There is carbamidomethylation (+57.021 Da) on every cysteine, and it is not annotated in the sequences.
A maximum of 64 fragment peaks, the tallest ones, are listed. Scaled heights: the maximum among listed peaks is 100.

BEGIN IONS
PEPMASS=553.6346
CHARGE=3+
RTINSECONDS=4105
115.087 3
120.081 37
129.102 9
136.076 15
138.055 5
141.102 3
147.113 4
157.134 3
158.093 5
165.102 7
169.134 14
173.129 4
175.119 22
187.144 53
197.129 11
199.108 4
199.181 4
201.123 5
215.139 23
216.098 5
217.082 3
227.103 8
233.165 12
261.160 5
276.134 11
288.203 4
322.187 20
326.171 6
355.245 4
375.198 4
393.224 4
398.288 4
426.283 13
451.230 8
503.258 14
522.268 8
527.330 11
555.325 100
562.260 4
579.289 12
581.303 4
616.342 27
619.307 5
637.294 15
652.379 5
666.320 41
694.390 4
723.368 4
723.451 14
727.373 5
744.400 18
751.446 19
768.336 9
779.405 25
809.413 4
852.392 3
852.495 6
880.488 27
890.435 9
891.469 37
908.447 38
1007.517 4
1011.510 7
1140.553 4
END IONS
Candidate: RVVAEPVELSQEFR (confidence 99%)
Modifications: none | Formula: C73H119N21O23 | Calculated monoisotopic mass: 1657.8788 Da | Error: +1.9 ppm | Intensity explained: 59% | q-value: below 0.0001
Assigned peaks: 555.325 is b5, 666.320 is y5, 908.447 is y7, 120.081 is b2-NH3(2+), 880.488 is b8, 779.405 is y6, 175.119 is y1, 322.187 is y2, 751.446 is b7, 169.134 is int(PV-CO), 723.451 is a7, 426.283 is b4, 579.289 is y4, 527.330 is a5, 197.129 is int(PV), 890.435 is y7-H2O, 227.103 is int(EP), 451.230 is y3, 852.495 is a8, 326.171 is int(EPV), 652.379 is b6, 216.098 is int(SQ), 201.123 is int(LS), 158.093 is y1-NH3, 199.108 is int(EP-CO), 398.288 is a4, 173.129 is int(LS-CO), 562.260 is y4-NH3, 355.245 is b3, 1007.517 is y8

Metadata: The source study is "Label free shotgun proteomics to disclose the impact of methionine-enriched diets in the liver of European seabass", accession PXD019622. The sample analysed here came from Dicentrarchus labrax. Sample conditions: material: liver; time: 85 days of feeding. enzyme=trypsin. The instrument used was Q Exactive.